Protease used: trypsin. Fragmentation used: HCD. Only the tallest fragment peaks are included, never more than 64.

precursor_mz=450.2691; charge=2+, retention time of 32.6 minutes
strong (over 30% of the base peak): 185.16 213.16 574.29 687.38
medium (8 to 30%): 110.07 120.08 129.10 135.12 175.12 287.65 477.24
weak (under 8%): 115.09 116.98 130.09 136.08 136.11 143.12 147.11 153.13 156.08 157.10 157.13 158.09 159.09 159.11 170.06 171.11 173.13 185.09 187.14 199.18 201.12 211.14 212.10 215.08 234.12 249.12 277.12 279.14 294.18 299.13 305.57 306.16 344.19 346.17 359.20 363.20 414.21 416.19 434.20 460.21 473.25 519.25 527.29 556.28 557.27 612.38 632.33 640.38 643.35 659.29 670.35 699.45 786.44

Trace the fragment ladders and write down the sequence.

From precursor m/z 450.2691 and charge 2+, the neutral mass comes to 898.524 Da.

Beginning at water plus a proton (19.018), read the y ions from the C-terminus:
y1 175.12: +156.10 = R
y3 363.20: +188.08 = a gap consistent with G + M, or S + T
y4 477.24: +114.04 = N
y5 574.29: +97.05 = P
y6 687.38: +113.09 = L/I
y7 786.44: +99.06 = V
Beyond the last y ion, up to the whole peptide (MH+): 113.09 = L/I

What the steps support is LVLPN{188.08}R; they leave the rest open. L = Leu or Ile.

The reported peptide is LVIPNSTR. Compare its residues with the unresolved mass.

188.08 = ST (calculated 188.080)
The whole peptide comes to 898.524 Da, against 898.524 measured.

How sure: 0.99
Assignments: 158.09 is y1-NH3 | 175.12 is y1 | 185.16 is a2 | 211.14 is internal-IP | 212.10 is internal-PN | 213.16 is b2 | 279.14 is y5-NH3^2+ | 287.65 is y5^2+ | 299.13 is internal-PNS | 344.19 is y6^2+ | 346.17 is y3-NH3 | 363.20 is y3 | 460.21 is y4-NH3 | 477.24 is y4 | 556.28 is y5-H2O | 557.27 is y5-NH3 | 574.29 is y5 | 670.35 is y6-NH3 | 687.38 is y6 | 786.44 is y7